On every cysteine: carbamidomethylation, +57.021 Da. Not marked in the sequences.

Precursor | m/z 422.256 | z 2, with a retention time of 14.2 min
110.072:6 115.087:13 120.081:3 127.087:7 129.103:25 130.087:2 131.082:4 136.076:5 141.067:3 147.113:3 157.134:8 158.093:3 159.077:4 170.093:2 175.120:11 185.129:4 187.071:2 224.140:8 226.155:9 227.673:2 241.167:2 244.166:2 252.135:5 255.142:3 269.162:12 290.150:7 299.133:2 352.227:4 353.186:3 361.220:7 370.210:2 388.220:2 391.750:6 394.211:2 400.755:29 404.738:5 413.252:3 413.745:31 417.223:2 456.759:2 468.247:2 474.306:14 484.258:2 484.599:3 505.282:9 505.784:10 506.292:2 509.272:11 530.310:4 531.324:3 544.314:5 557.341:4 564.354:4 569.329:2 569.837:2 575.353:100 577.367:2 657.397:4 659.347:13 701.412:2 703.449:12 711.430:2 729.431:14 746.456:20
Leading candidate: PK(+43.01)TISVR
Match confidence: fair, 65%
Other contenders: (+43.01)-PKTISVR (speculative, 20%)
The fragments leave the site open.
Explained peaks for the leading candidate:
- y1, 175.12
- y3, 361.22
- y4, 474.31
- y5, 575.35
- y6, 746.46
- b2, 269.16
- b3, 370.21
- y1-17, 158.09
- y5-18, 557.34
- y6-17, 729.43
- b2-17, 252.14
- b3-17, 353.19
- a2, 241.17
- prec-18^2, 413.25
- prec-17^2, 413.75

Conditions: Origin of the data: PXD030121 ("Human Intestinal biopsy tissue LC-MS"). The specimen is from Homo sapiens. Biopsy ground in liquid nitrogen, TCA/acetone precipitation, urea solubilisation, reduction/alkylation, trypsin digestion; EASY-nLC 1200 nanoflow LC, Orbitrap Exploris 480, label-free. Conditions of this sample: material: colon biopsy tissue; clinical group: severe ulcerative colitis; treatment: none (no infliximab history). Cleaved with trypsin. Recorded with HCD fragmentation (instrument: Orbitrap Exploris 480).